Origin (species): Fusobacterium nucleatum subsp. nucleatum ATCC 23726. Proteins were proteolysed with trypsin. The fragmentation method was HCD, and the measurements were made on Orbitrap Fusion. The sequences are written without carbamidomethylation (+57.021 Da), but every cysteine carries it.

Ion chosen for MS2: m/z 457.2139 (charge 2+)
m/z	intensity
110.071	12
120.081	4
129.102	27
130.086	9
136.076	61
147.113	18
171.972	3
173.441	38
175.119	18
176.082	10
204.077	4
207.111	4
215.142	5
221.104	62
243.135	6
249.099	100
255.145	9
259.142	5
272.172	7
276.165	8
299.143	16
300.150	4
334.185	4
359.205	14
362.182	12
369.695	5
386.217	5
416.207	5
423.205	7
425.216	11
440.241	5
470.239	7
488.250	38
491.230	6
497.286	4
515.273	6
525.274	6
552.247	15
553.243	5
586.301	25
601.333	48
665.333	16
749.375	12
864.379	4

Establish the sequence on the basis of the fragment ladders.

Neutral mass 912.413 Da (precursor m/z 457.2139, 2+).

Stepping through the y ions from the C-terminus, beginning from water plus a proton (19.018):
y1 175.119: +156.101 = R
y2 276.165: +101.046 = T
y3 423.205: +147.040 = M(+15.99)
y4 552.247: +129.042 = E
y5 665.333: +113.086 = L/I
Mass difference, last y ion to MH+: 248.09 = maybe M(+15.99) + T; order not shown

b ions read from the N-terminal end; the starting point is a proton (1.007):
b2 249.099: +248.092 = maybe M(+15.99) + T; order not shown
b3 362.182: +113.083 = L/I
b4 491.230: +129.048 = E
From the last b ion to the whole peptide (MH+ - H2O): 404.18 = a gap of unknown composition

The steps fix [248.092 Da]LEM[+15.9949]TR, where a mass stands for residues that they leave open. Each L may be isoleucine.

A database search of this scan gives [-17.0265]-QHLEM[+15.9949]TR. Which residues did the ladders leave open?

[-17.0265]-QH weighs 248.091, for the gap of 248.092.
Its calculated mass is 912.412 Da, and the precursor gives 912.413.

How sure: 0.99
Annotated peaks: 175.12 [y1+], 276.17 [y2+], 423.21 [y3+], 552.25 [y4+], 665.33 [y5+], 249.10 [b2+], 362.18 [b3+], 491.23 [b4+], 259.14 [y2-NH3+], 359.21 [y3-CH4SO+], 488.25 [y4-CH4SO+], 601.33 [y5-CH4SO+], 221.10 [a2+], 334.19 [a3+], 425.22 [p-CH4SO++], 110.07 [imm H]